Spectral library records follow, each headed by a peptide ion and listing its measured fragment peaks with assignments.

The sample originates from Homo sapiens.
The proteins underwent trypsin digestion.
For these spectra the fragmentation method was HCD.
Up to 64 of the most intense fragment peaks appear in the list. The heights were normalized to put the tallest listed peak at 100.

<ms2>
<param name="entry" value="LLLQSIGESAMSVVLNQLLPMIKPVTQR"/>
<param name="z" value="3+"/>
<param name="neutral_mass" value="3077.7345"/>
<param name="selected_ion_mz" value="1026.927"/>
<mz>101.072 102.056 120.082 129.103 136.076 173.128 175.120 185.130 185.165 187.110 197.129 199.181 201.125 213.161 215.141 216.098 227.176 242.151 296.198 297.158 298.141 311.171 326.171 329.182 340.260 355.235 356.195 395.193 409.282 424.258 468.318 508.277 535.314 537.338 595.307 600.352 708.386 769.941 960.496 960.815 968.590 969.076 1028.553 1034.093 1034.577 1035.097 1069.621 1113.120 1113.625 1178.146 1182.702 1206.171 1262.674 1263.196 1263.709 1295.794 1298.193 1306.226 1362.726 1370.746 1427.797 1537.884 1650.945 2843.967</mz>
<rel>13 9 56 21 26 10 27 8 8 10 8 41 9 11 9 9 97 46 8 11 11 12 11 11 10 19 10 12 21 11 10 9 11 9 22 42 8 9 36 27 16 9 81 9 26 10 100 9 34 12 10 79 25 19 37 10 8 37 10 21 8 10 8 30</rel>
<annotation>"imm. Q" "imm. E" "" "" "" "" "y1" "" "" "" "" "a2" "" "" "" "" "b2" "" "" "" "" "internal LQS-18" "" "internal LQS" "b3" "internal LLQ" "internal LNQ" "" "" "" "b4" "" "y9^2+" "b5-18" "" "y5" "" "" "" "" "y17^2+" "" "" "y18^2+" "" "" "y9" "y20^2+" "" "" "y10" "y22^2+" "" "" "" "y11" "" "y24^2+" "" "" "" "y13" "y14" ""</annotation>
</ms2>
How sure: confident

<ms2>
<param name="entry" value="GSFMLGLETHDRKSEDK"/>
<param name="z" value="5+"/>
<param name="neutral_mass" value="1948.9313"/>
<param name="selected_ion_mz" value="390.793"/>
<mz>110.072 120.081 129.103 130.087 143.118 147.113 149.024 167.034 171.113 201.124 203.118 207.113 215.139 217.138 235.109 251.122 262.141 274.119 284.010 292.130 313.025 335.172 338.837 347.173 372.521 377.706 381.711 395.175 409.531 415.535 423.170 434.698 439.222 453.229 466.234 472.237 478.215 483.233 485.225 494.229 499.244 507.753 509.933 513.316 540.742 549.269 549.750 551.323 558.277 577.285 604.787 605.284 613.793 616.309 622.799 634.798 643.804 679.340 680.359 698.845 707.852 762.413 877.442 969.442</mz>
<rel>5 53 12 7 45 9 100 27 14 4 5 4 5 4 4 5 12 48 3 34 3 4 3 11 4 3 4 3 16 6 6 4 3 9 5 30 3 3 4 3 3 11 5 5 7 6 9 3 25 5 5 5 23 3 43 8 5 5 4 4 20 4 3 3</rel>
<annotation>"imm. H" "imm. F" "y1-18" "y1-17" "internal LG-28" "y1" "" "" "internal LG" "" "" "internal SF-28" "" "" "internal SF" "" "y2" "b3-18" "" "b3" "" "" "y8^3+" "" "y9^3+" "" "y6^2+" "a4" "" "y10^3+" "b4" "" "y7^2+" "y11^3+" "" "y12^3+" "y4" "" "" "" "y8-17^2+" "y8^2+" "y13^3+" "" "" "y9-18^2+" "" "" "y9^2+" "" "" "" "y10-18^2+" "" "y10^2+" "" "" "y11^2+" "" "y12-18^2+" "y12^2+" "y6" "y7" ""</annotation>
</ms2>
How sure: confident

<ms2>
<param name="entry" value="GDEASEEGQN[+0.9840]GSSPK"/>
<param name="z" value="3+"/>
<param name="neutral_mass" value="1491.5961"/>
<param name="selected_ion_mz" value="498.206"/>
<mz>101.071 102.055 127.050 129.065 129.102 130.050 130.085 134.045 141.065 145.060 147.112 159.076 167.081 169.060 173.055 173.091 175.117 186.087 189.086 199.071 201.086 217.081 231.096 241.080 244.165 245.076 259.091 270.107 277.631 284.086 295.641 297.116 299.181 302.097 316.112 327.129 331.196 346.125 350.664 371.156 373.134 379.668 418.226 428.223 475.252 543.253 571.195 589.198 590.277 592.290 603.302 620.260 659.291 698.795 700.236 701.308 758.326 775.355 789.753 886.373 904.381 1195.354 1405.758 1490.343</mz>
<rel>8 50 35 6 14 7 5 6 7 20 18 6 4 7 58 5 6 15 19 13 20 32 5 5 40 7 6 18 4 8 14 6 5 20 5 7 14 6 13 4 8 17 14 7 24 6 7 5 100 5 7 4 6 4 5 15 15 31 4 6 16 4 5 5</rel>
<annotation>"imm. Q" "imm. E" "" "" "y1-18" "" "y1-17" "" "internal AS-18" "a2" "y1" "internal AS" "" "" "b2" "internal EA-28" "" "internal GQ" "internal SE-28" "internal SE-18" "internal EA" "internal SE" "internal EE-28" "internal EE-18" "y2" "internal DE" "internal EE" "" "" "b3-18" "y6^2+" "" "" "b3" "internal DEA" "" "y3" "internal SEE" "y7-18^2+" "" "b4" "y8-17^2+" "y4" "" "y5" "" "b6-18" "" "y6" "" "" "" "" "" "b7-18" "y7-17" "y8-17" "y8" "" "" "" "" "" ""</annotation>
</ms2>
How sure: confident